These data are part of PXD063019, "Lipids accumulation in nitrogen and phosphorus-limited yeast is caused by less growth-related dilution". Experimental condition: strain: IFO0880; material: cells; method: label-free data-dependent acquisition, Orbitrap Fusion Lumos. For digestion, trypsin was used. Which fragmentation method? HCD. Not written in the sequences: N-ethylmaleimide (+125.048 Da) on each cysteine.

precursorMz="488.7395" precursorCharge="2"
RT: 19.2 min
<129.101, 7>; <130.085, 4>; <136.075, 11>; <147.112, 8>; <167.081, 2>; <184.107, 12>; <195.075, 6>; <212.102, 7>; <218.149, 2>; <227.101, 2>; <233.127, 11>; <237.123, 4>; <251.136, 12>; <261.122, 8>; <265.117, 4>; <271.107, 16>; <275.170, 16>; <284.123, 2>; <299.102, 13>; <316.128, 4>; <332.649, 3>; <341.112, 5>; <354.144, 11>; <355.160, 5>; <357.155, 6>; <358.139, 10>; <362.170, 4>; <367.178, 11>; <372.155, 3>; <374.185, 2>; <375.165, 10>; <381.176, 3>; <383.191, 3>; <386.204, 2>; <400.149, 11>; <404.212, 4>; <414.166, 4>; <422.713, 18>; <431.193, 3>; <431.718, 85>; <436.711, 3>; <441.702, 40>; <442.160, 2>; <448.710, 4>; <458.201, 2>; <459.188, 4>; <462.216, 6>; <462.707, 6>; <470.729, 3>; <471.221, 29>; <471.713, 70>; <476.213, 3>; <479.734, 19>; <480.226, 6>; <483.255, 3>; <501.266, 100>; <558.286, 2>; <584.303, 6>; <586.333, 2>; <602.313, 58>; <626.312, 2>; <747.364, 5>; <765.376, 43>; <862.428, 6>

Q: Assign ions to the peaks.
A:
mz,ion
129.101,y1-18
130.085,y1-17
136.075,imm. Y
147.112,y1
184.107,a2
195.075,b2-17
212.102,b2
218.149,y2
227.101,int(PE)
233.127,int(PY-28)
237.123,int(YT-28)
251.136,y5^2
261.122,int(PY)
265.117,int(YT)
275.170,y3
284.123,int(PEG)
355.160,int(PEGA)
357.155,b3-18
358.139,b3-17
362.170,int(PYT)
374.185,y7-18^2
375.165,b3
383.191,y7^2
386.204,y4-18
404.212,y4
422.713,y8-18^2
431.718,y8^2
458.201,b4-18
459.188,b4-17
476.213,b4
479.734,precursor-18^2
480.226,precursor-17^2
483.255,y5-18
501.266,y5
584.303,y6-18
602.313,y6
747.364,y7-18
765.376,y7
862.428,y8

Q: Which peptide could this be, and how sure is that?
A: NPYTPEGAK, probability 99%

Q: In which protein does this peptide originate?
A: 1,3-beta-glucan synthase (AAT19DRAFT_15984, A0A2T0A5D3, Rhodotorula toruloides), residues 1072 to 1080 (not unique: other genes encoding it, 3).

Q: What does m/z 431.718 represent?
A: At m/z 431.718 the ion is y8^2, which denotes the last 8 residues (PYTPEGAK), charge 2+.

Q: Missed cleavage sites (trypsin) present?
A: No missed cleavages.

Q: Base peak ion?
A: The m/z 501.266 peak is y5, meaning the last 5 residues (PEGAK), charge 1+.